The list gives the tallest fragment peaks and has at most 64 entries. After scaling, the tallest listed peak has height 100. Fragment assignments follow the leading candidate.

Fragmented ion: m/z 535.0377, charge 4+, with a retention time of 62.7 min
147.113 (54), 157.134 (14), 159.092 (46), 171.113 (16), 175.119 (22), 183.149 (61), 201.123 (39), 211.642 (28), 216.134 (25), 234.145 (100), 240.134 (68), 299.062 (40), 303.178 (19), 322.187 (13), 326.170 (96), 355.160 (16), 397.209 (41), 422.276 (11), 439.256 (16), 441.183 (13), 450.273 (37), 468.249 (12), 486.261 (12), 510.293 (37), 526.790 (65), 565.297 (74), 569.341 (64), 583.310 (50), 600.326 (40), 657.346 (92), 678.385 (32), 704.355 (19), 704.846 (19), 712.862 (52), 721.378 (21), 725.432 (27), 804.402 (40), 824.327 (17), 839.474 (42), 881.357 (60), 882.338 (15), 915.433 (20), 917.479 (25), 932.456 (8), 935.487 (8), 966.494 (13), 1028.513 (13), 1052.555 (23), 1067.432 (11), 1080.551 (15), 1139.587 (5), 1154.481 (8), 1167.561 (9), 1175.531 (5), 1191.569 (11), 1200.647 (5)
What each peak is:
147.113: y1 +K
234.145: y2 +S
397.209: y3 +Y
510.293: y4 +I
526.790: y9²⁺
600.326: y10²⁺ +F
657.346: y11²⁺ +N
721.378: y12²⁺ +Q
583.310: b5
216.134: y2-H2O
712.862: y12-NH3²⁺
240.134: b2-H2O
450.273: b4-H2O
565.297: b5-H2O
678.385: b6-H2O
171.113: internal GL
326.170: internal PID
439.256: internal PIDL
Plausible peptides:
* EKPIDLQNFGLRTDIYSK | almost certain, 99%
Intensity explained: 53% | Bonds covered: 9 of 17 | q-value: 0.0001 | Protein's organism: Mus musculus

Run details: Taxonomy: Mus musculus. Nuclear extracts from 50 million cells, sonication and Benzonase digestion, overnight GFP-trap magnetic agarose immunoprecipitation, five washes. Conditions of this sample: material: nuclear extract; extract: GFP-trap immunoprecipitate. Digested with trypsin. These are HCD spectra acquired on Q Exactive HF-X.